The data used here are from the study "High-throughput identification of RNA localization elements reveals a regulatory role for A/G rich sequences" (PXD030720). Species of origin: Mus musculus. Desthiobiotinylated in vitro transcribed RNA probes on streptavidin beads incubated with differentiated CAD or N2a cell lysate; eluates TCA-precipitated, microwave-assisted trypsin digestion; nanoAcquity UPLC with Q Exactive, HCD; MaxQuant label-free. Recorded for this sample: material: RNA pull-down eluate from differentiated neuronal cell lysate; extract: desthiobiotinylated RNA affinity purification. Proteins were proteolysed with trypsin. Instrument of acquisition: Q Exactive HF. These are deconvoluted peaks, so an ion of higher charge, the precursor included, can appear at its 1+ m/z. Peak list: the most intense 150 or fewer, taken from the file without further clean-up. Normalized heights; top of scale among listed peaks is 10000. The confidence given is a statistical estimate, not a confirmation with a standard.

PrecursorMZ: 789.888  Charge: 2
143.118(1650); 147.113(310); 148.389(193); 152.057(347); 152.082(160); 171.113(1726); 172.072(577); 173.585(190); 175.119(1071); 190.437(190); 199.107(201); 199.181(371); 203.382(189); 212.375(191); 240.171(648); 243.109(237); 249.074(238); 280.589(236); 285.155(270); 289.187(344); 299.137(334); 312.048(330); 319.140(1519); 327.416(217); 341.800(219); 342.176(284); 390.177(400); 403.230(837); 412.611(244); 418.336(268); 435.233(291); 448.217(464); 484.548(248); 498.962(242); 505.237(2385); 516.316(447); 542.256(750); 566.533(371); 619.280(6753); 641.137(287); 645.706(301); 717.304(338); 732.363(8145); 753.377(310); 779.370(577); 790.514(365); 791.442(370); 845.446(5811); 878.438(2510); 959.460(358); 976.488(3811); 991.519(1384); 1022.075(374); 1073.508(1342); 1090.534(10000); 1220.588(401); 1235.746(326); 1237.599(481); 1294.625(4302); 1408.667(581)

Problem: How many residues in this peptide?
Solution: The peptide is 15 residues long.

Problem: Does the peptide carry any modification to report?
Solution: No modifications to list.

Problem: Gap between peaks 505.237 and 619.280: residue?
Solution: The gap is 114.043, which matches asparagine (N), residue mass 114.043.

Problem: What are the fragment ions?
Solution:
- y1 +R, 175.119
- y4 +GSE, 448.217
- y5 +G, 505.237
- y6 +N, 619.280
- y7 +I, 732.363
- y8 +L, 845.446
- y9 +M, 976.488
- y10 +N, 1090.534
- y11 +F, 1237.599
- y12 +G, 1294.625
- y13 +N, 1408.667
- b2 +AV, 171.113
- b3 +N, 285.155
- b4 +G, 342.176
- y9-NH3, 959.460
- y10-NH3, 1073.508
- b7-NH3, 717.304
- a2, 143.118
- int NG, 172.072
- int NGF, 319.140

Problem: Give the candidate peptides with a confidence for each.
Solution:
1. AVNGFNMLINGGSER, 0.99

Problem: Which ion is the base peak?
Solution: m/z 1090.534 is assigned as y10, that is, the last 10 residues (NMLINGGSER), charge 1+.

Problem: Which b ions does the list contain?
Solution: b2, b3 and b4.

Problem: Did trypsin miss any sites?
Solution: Zero missed sites.